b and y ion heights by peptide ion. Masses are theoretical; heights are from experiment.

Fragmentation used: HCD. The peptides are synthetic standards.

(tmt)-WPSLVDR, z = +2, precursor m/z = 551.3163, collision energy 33
(175.119,100) <y1+>
(290.146,3) <y2+>
(343.695,1) <y6++>
(389.214,1) <y3+>
(416.250,60) <b1+>
(502.298,1) <y4+>
(513.302,1) <b2+>
(589.330,3) <y5+>
(600.334,8) <b3+>
(686.383,59) <y6+>
(713.418,18) <b4+>
(812.487,8) <b5+>
(927.514,22) <b6+>

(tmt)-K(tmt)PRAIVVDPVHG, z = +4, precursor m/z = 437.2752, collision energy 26
(213.098,27) <y2+>
(280.866,1) <b3+++>
(312.167,2) <y3+>
(375.262,2) <b6+++>
(408.285,3) <b7+++>
(409.219,9) <y4+>
(446.627,100) <b8+++>
(478.978,36) <b9+++>
(512.001,9) <b10+++>
(562.389,4) <b6++>
(611.924,3) <b7++>
(623.315,2) <y6+>
(669.437,98) <b8++>
(717.964,20) <b9++>

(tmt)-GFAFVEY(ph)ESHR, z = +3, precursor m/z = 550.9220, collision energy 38
(156.593,1) <y2++>
(175.119,23) <y1+>
(200.109,1) <y3++>
(287.192,5) <b1+>
(312.178,9) <y2+>
(386.145,4) <y5++>
(399.210,20) <y3+>
(434.260,28) <b2+>
(450.666,4) <y6++>
(500.200,3) <y7++>
(505.297,100) <b3+>
(528.253,16) <y4+>
(652.366,82) <b4+>
(751.434,12) <b5+>
(771.282,27) <y5+>
(880.477,7) <b6+>
(900.325,31) <y6+>
(999.393,10) <y7+>

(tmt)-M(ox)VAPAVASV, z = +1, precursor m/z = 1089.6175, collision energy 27
(375.224,1) <y4+>
(377.206,15) <b1+>
(476.274,28) <b2+>
(543.314,24) <y6+>
(547.311,100) <b3+>
(614.351,7) <y7+>
(644.364,3) <b4+>
(713.419,2) <y8+>
(715.401,19) <b5+>
(814.469,40) <b6+>
(885.507,26) <b7+>
(972.539,11) <b8+>

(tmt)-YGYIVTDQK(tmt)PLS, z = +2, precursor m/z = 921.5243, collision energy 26
(316.187,4) <y3+>
(393.234,11) <b1+>
(450.255,5) <b2+>
(613.318,16) <b3+>
(673.445,8) <y4+>
(725.411,1) <y11++>
(726.402,18) <b4+>
(763.935,100) <b9++>
(801.503,48) <y5+>
(812.461,5) <b10++>
(825.471,19) <b5+>
(869.003,49) <b11++>
(916.530,10) <y6+>
(926.518,8) <b6+>
(1017.578,21) <y7+>
(1041.545,62) <b7+>
(1116.646,18) <y8+>
(1169.604,6) <b8+>
(1229.730,13) <y9+>
(1392.794,4) <y10+>
(1449.815,13) <y11+>
(1526.862,5) <b9+>

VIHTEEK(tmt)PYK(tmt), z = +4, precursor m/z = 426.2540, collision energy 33
(213.160,1) <b2+>
(290.658,3) <b5++>
(318.700,63) <y3++>
(350.219,24) <b3+>
(355.179,7) <b6++>
(356.208,4) <b7+++>
(376.276,99) <y1+>
(388.559,2) <b8+++>
(451.266,7) <b4+>
(497.328,8) <y4++>
(533.808,52) <b7++>
(539.339,100) <y2+>
(561.850,5) <y5++>
(580.309,13) <b5+>
(626.371,6) <y6++>
(636.392,57) <y3+>
(676.895,11) <y7++>
(709.352,6) <b6+>

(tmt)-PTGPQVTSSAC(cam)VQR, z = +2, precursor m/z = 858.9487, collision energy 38
(175.119,100) <y1+>
(303.178,21) <y2+>
(327.223,10) <b1+>
(402.246,20) <y3+>
(428.271,94) <b2+>
(485.292,90) <b3+>
(562.277,20) <y4+>
(582.345,3) <b4+>
(616.806,2) <y11++>
(633.314,17) <y5+>
(710.403,83) <b5+>
(720.346,17) <y6+>
(807.378,29) <y7+>
(809.472,60) <b6+>
(908.425,56) <y8+>
(910.520,29) <b7+>
(997.552,16) <b8+>
(1007.494,24) <y9+>
(1084.584,18) <b9+>
(1135.552,8) <y10+>
(1155.621,21) <b10+>
(1232.605,45) <y11+>
(1289.627,50) <y12+>
(1315.651,18) <b11+>
(1390.674,28) <y13+>
(1414.720,7) <b12+>
(1542.778,22) <b13+>

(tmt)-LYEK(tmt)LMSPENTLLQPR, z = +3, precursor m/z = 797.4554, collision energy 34
(175.119,13) <y1+>
(272.172,32) <y2+>
(343.254,39) <b1+>
(400.230,13) <y3+>
(496.813,39) <b4++>
(506.318,6) <b2+>
(513.314,16) <y4+>
(534.296,10) <y9++>
(553.355,71) <b5++>
(618.875,94) <b6++>
(626.398,10) <y5+>
(635.360,13) <b3+>
(662.391,100) <b7++>
(727.446,6) <y6+>
(775.439,29) <b9++>
(832.460,19) <b10++>
(841.489,29) <y7+>
(878.503,23) <y13++>
(882.984,39) <b11++>
(939.526,32) <b12++>
(943.024,10) <y14++>
(970.532,6) <y8+>
(996.068,10) <b13++>
(1024.556,23) <y15++>
(1060.097,13) <b14++>
(1067.584,45) <y9+>
(1108.624,6) <b15++>
(1154.616,26) <y10+>
(1236.743,6) <b6+>
(1285.657,10) <y11+>
(1398.741,6) <y12+>

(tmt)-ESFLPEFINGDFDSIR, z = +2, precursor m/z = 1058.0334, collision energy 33
(175.119,21) <y1+>
(288.203,4) <y2+>
(359.213,33) <b1+>
(375.235,67) <y3+>
(446.245,27) <b2+>
(490.262,4) <y4+>
(593.313,78) <b3+>
(637.330,50) <y5+>
(706.397,100) <b4+>
(752.357,2) <y6+>
(803.450,2) <b5+>
(809.379,10) <y7+>
(923.422,8) <y8+>
(932.493,12) <b6+>
(1036.506,6) <y9+>
(1079.561,10) <b7+>
(1183.574,8) <y10+>
(1192.645,6) <b8+>
(1306.688,2) <b9+>
(1312.617,2) <y11+>
(1409.670,36) <y12+>
(1478.736,5) <b11+>
(1522.754,4) <y13+>
(1669.822,1) <y14+>
(1740.832,1) <b13+>
(1756.854,2) <y15+>

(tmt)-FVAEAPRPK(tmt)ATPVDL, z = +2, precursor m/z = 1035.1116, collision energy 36
(377.239,78) <b1+>
(443.250,8) <y4+>
(476.307,53) <b2+>
(547.344,29) <b3+>
(676.387,47) <b4+>
(697.422,11) <y11++>
(747.424,35) <b5+>
(813.990,22) <b11++>
(912.051,21) <b13++>
(969.564,100) <b14++>
(1069.646,13) <y8+>
(1322.799,9) <y10+>
(1393.836,11) <y11+>
(1522.879,14) <y12+>
(1593.916,13) <y13+>

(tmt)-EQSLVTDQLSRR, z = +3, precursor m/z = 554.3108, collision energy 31
(166.114,1) <y2++>
(175.119,24) <y1+>
(209.630,1) <y3++>
(266.172,2) <y4++>
(330.201,100) <y5++>
(359.213,5) <b1+>
(387.714,5) <y6++>
(418.252,4) <y3+>
(438.238,5) <y7++>
(487.271,4) <b2+>
(487.773,3) <y8++>
(531.336,2) <y4+>
(544.315,6) <y9++>
(574.303,20) <b3+>
(587.831,3) <y10++>
(651.860,7) <y11++>
(659.395,6) <y5+>
(687.387,30) <b4+>
(743.907,21) <b11++>
(774.422,2) <y6+>
(786.456,15) <b5+>
(875.469,3) <y7+>
(887.504,3) <b6+>
(1002.531,29) <b7+>
(1130.589,2) <b8+>

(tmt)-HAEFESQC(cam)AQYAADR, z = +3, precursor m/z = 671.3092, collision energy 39
(175.119,100) <y1+>
(184.118,5) <b1++>
(219.637,11) <b2++>
(284.158,78) <b3++>
(290.146,14) <y2+>
(357.692,63) <b4++>
(361.183,29) <y3+>
(367.229,68) <b1+>
(422.214,54) <b5++>
(432.220,55) <y4+>
(438.266,46) <b2+>
(465.730,20) <b6++>
(529.759,6) <b7++>
(567.309,100) <b3+>
(595.283,47) <y5+>
(609.774,3) <b8++>
(714.377,30) <b4+>
(723.342,26) <y6+>
(794.379,34) <y7+>
(843.420,30) <b5+>
(930.452,10) <b6+>
(954.410,30) <y8+>
(1058.510,5) <b7+>
(1082.468,3) <y9+>
(1169.500,6) <y10+>